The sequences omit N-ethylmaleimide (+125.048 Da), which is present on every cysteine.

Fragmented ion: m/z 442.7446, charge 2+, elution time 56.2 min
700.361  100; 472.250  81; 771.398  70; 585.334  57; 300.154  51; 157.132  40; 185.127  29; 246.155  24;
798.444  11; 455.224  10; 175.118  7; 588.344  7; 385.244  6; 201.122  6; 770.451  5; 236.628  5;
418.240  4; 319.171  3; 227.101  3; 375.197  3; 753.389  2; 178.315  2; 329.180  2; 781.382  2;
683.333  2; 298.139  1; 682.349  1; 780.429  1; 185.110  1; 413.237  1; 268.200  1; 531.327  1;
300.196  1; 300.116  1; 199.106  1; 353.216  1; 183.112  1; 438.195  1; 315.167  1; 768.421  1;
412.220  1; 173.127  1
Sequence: IADLPEAR, probability 99%
PTMs: none | Molecular formula: C38H65N11O13 | Error: -1.9 ppm | Matched intensity: 90% | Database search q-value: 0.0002 | Peptide ends: one end was not made by the enzyme
Matched peaks: 175.118 [y1], 246.155 [y2], 375.197 [y3], 472.250 [y4], 236.628 [y4²⁺], 585.334 [y5], 700.361 [y6], 771.398 [y7], 185.127 [b2], 300.154 [b3], 413.237 [b4], 455.224 [y4-NH3], 682.349 [y6-H2O], 683.333 [y6-NH3], 753.389 [y7-H2O], 157.132 [a2], 385.244 [a4], 199.106 [int. PE-CO], 227.101 [int. PE], 298.139 [int. PEA]

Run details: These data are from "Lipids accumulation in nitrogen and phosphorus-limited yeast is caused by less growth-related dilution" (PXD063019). The study covers Yarrowia lipolytica and Rhodotorula toruloides. Experimental condition: strain: IFO0880; material: cells; method: label-free data-dependent acquisition, Orbitrap Fusion Lumos. Cleavage enzyme: trypsin. The spectra were recorded with HCD fragmentation.